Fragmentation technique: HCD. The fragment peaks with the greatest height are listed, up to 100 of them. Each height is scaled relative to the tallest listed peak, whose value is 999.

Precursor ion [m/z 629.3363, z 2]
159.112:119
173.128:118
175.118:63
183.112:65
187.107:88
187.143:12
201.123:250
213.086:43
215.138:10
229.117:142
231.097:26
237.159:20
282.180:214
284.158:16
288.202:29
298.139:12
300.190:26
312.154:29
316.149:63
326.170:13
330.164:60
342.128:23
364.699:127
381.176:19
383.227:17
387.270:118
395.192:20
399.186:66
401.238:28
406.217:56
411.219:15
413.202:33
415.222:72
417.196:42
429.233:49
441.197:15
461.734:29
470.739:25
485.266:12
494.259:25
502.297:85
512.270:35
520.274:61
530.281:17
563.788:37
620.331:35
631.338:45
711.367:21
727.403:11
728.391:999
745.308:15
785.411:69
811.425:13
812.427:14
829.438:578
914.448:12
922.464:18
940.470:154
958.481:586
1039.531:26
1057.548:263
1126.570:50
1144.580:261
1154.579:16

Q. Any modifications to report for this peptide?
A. Yes. The peptide carries the following: deamidation on Q7.

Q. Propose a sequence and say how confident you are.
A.
* ISVETPQ[Deamidated]DVLR, firm

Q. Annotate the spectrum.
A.
- 159.11: SV-CO internal
- 173.13: a2
- 175.12: y1
- 183.11: b2-H2O
- 187.11: SV internal
- 201.12: b2
- 213.09: ET-H2O internal
- 229.12: VE internal
- 231.10: ET internal
- 282.18: b3-H2O
- 288.20: y2
- 298.14: SVE-H2O internal
- 300.19: b3
- 312.15: VET-H2O internal
- 316.15: SVE internal
- 330.16: VET internal
- 342.13: PQ[Deamidated]D internal
- 364.70: y6²⁺
- 387.27: y3
- 401.24: a4
- 406.22: y7-H2O²⁺
- 411.22: b4-H2O
- 415.22: y7²⁺
- 417.20: SVET internal
- 429.23: b4
- 441.20: PQ[Deamidated]DV internal
- 470.74: y8-H2O²⁺
- 485.27: y4-NH3
- 502.30: y4
- 512.27: b5-H2O
- 520.27: y9-H2O²⁺
- 530.28: b5
- 563.79: y10-H2O²⁺
- 620.33: p-H2O²⁺
- 631.34: y5
- 711.37: y6-NH3
- 728.39: y6
- 811.43: y7-H2O
- 829.44: y7
- 940.47: y8-H2O
- 958.48: y8
- 1039.53: y9-H2O
- 1057.55: y9
- 1126.57: y10-H2O
- 1144.58: y10

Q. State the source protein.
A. Cell surface A33 antigen (GPA33, Q99795), residues 22 to 32.

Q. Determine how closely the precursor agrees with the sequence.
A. The calculated m/z comes out at 629.3379, for an error of -2.5 ppm.

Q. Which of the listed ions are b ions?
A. b2, b3, b4 and b5.

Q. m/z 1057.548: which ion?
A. m/z 1057.548 = y9; the last 9 residues (VETPQDVLR), charge 1+.